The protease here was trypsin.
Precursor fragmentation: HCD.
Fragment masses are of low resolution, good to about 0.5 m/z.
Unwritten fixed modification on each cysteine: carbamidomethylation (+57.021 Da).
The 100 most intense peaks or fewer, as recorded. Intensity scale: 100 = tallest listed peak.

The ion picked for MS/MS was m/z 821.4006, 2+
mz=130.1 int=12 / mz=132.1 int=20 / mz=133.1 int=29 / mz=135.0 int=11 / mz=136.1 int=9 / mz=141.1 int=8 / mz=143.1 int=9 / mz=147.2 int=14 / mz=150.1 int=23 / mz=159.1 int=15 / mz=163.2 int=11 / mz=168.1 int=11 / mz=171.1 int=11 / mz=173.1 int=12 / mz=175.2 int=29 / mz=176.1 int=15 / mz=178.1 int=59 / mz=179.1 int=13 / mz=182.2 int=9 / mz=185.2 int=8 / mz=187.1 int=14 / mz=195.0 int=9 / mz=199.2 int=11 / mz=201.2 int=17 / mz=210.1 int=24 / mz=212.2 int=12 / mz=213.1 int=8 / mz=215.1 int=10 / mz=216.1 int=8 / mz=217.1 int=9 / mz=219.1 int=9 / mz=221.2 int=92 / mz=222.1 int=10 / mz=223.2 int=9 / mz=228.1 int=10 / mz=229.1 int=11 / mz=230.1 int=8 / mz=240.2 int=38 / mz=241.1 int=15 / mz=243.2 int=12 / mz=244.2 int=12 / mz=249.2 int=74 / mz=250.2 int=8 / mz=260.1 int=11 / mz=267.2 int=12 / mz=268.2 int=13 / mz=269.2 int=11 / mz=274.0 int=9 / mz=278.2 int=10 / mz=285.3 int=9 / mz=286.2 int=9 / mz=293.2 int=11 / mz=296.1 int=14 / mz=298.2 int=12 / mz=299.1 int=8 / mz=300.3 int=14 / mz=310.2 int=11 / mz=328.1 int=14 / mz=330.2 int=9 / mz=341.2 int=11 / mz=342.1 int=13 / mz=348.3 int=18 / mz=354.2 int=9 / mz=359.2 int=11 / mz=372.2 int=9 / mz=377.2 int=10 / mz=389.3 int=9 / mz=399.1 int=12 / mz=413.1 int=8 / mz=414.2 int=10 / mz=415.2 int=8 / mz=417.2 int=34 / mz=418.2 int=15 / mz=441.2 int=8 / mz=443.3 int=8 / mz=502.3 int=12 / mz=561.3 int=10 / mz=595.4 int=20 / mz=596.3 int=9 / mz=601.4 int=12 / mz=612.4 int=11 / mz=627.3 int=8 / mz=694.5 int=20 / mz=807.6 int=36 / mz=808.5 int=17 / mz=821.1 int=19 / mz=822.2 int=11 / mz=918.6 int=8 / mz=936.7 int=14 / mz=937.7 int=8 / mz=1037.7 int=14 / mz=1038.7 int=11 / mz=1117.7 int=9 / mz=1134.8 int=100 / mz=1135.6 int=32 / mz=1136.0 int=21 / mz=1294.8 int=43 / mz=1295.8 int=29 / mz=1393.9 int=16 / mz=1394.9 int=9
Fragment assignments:
y1	175.2
y3	377.2
y5	595.4
y6	694.5
y7	807.6
y8	936.7
y9	1037.7
y10	1134.8
y11	1294.8
y12	1393.9
b2	249.2
b3	348.3
y8-H2O	918.6
y10-NH3	1117.7
b3-H2O	330.2
a2	221.2
y5 M+1	596.3
y7 M+1	808.5
y8 M+1	937.7
y9 M+1	1038.7
y10 M+1	1135.6
y11 M+1	1295.8
y12 M+1	1394.9
Top hit: TFVCPTEIVAFSDR
Match confidence: high
Alternatives: none close
Modifications: only the fixed ones | Elemental formula: C73H112N18O23S | Monoisotopic mass: 1640.7868 Da | Observed mass: 1640.787 Da